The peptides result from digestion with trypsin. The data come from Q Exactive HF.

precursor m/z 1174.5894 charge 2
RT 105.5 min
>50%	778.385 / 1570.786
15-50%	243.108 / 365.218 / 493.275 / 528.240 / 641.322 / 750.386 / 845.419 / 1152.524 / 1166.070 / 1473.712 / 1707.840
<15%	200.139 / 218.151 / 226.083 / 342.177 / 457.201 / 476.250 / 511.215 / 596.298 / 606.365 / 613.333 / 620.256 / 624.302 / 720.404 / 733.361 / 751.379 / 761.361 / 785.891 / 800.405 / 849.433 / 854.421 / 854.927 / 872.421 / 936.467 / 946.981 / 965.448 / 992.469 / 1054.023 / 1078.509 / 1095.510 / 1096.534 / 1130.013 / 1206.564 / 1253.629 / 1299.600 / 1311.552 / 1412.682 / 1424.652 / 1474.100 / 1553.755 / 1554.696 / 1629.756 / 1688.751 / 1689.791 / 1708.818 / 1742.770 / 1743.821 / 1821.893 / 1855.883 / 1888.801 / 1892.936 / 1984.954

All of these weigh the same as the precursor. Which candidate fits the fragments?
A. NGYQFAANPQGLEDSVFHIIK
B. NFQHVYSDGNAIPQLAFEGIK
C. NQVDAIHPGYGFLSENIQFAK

C fits best.

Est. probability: 99%
Peak labels: y(2) +AK at 218.151, y(3) +F at 365.218, y(4) +Q at 493.275, y(5) +I at 606.365, y(6) +N at 720.404, y(7) +E at 849.433, y(8) +S at 936.467, y(11) +GFL at 1253.629, y(13) +GY at 1473.712, y(14) +P at 1570.786, y(14) 2+ at 785.891, y(15) +H at 1707.840, y(15) 2+ at 854.421, b(2) +NQ at 243.108, b(3) +V at 342.177, b(4) +D at 457.201, b(5) +A at 528.240, b(6) +I at 641.322, b(7) +H at 778.385, b(10) +PGY at 1095.510, b(11) +G at 1152.524, b(12) +F at 1299.600, b(13) +L at 1412.682, b(16) +SEN at 1742.770, b(17) +I at 1855.883, b(18) 2+ +Q at 992.469, y(2)-H2O at 200.139, y(4)-NH3 at 476.250, y(14)-NH3 at 1553.755, y(15)-H2O 2+ at 845.419, b(2)-NH3 at 226.083, b(5)-NH3 at 511.215, b(6)-NH3 at 624.302, b(7)-NH3 at 761.361, b(10)-NH3 at 1078.509, a(7) at 750.386, p-NH3 2+ at 1166.070, y(15) 2+ 13C at 854.927